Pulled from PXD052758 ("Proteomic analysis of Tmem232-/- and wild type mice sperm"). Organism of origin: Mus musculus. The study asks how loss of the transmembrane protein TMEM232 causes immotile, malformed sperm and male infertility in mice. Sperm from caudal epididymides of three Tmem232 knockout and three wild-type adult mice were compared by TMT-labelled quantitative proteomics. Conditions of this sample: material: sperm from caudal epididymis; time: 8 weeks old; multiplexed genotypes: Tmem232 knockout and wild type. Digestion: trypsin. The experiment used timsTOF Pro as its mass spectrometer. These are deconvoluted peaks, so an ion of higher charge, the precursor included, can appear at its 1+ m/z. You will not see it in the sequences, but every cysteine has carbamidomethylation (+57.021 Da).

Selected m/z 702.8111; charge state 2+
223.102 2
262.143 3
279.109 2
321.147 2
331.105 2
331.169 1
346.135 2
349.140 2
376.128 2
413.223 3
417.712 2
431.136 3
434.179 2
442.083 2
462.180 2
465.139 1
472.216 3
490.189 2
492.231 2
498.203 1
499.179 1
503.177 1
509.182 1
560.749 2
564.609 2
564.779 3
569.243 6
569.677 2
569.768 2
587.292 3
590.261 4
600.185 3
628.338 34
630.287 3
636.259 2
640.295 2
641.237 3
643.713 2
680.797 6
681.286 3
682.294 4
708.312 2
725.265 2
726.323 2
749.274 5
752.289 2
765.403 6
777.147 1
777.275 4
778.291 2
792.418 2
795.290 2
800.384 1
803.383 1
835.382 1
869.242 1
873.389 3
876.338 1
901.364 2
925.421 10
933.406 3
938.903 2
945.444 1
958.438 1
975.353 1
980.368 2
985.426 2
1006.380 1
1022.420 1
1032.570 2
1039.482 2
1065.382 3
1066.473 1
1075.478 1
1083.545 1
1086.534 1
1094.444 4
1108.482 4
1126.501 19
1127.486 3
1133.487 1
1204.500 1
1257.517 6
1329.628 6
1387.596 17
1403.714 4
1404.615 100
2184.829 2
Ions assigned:
628.338 y5
765.403 y6 +H
925.421 y7 +C
1039.482 y8 +N
1126.501 y9 +S
777.275 b6
1108.482 y9-H2O
462.180 b4-H2O
1404.615 precursor
Ranking:
* FMSNCHPENLR - 99%
Calculated monoisotopic mass: 1403.6074 Da; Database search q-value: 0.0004; Source protein: Beta-defensin 10 (Defb10, Q8R2I8); Taxon: Mus musculus; Precursor neutral mass: 1403.608 Da